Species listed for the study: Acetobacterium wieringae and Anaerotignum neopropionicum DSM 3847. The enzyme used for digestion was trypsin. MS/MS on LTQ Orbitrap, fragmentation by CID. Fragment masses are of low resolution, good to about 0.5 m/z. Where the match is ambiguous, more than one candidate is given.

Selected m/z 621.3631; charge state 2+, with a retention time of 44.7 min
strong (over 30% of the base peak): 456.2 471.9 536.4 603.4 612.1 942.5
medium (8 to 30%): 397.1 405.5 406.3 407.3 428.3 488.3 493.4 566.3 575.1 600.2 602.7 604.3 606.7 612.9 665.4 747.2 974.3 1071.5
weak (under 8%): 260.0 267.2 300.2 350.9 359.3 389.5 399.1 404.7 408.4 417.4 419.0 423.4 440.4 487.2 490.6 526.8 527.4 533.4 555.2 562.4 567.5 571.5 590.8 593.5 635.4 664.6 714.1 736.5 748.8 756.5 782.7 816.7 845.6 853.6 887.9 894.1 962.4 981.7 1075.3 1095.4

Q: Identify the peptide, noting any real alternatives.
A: GIEPPLFVELK (confidence 0.99)

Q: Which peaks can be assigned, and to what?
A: 260.0 [y2], 488.3 [y4], 635.4 [y5], 942.5 [y8], 471.9 [y8²⁺], 1071.5 [y9], 536.4 [y9²⁺], 300.2 [b3], 397.1 [b4], 853.6 [b8], 736.5 [b7-H2O], 612.1 [precursor-H2O²⁺]

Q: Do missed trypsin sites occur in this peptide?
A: It has none.